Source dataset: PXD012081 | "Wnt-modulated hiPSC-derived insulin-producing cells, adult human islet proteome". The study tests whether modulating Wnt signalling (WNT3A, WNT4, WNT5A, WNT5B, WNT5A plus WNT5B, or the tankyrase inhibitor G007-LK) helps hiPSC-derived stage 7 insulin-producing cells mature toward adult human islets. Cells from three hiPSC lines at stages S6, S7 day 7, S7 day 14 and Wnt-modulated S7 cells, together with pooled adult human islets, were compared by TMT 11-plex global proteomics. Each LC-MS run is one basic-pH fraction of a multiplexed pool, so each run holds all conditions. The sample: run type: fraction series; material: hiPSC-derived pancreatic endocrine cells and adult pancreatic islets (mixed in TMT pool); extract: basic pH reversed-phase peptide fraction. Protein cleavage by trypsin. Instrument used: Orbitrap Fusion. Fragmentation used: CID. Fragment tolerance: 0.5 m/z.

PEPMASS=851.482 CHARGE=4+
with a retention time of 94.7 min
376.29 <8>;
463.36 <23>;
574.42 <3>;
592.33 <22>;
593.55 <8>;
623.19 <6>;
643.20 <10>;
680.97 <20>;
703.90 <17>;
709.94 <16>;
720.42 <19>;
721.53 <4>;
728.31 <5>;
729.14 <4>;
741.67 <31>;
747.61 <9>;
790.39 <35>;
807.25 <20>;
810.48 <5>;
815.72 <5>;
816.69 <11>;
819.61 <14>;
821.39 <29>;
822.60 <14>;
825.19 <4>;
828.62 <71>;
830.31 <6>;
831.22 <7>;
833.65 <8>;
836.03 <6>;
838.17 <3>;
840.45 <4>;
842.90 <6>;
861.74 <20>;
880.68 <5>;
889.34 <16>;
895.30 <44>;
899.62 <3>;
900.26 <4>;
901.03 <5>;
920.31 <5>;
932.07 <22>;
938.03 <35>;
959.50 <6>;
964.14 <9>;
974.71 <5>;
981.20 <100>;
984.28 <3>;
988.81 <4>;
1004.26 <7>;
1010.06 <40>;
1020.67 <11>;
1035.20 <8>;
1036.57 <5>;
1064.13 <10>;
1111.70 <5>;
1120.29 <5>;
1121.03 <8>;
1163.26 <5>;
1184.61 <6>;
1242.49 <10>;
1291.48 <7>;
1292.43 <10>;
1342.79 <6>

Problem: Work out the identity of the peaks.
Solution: 376.29 is y1, 463.36 is y2, 574.42 is y3-H2O, 592.33 is y3, 643.20 is b11³⁺, 680.97 is b12³⁺, 709.94 is b13³⁺, 720.42 is y4, 721.53 is y4 M+1, 747.61 is b14³⁺, 790.39 is b15³⁺, 821.39 is y5, 828.62 is b16³⁺, 861.74 is b17³⁺, 895.30 is b18³⁺, 900.26 is b10²⁺, 938.03 is b19³⁺, 964.14 is b11²⁺, 974.71 is y15²⁺, 981.20 is b20³⁺, 1010.06 is b21³⁺, 1020.67 is b12²⁺, 1064.13 is b13²⁺, 1111.70 is b14-H2O²⁺, 1184.61 is b15²⁺, 1242.49 is b16²⁺

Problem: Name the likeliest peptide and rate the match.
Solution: [TMT6plex]-K[TMT6plex]GNK[TMT6plex]EPNPM[Oxidation]VQLSIQDVTQESK[TMT6plex]
Reliability: very high

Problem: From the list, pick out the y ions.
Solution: y1, y2, y3, y4, y5 and y15.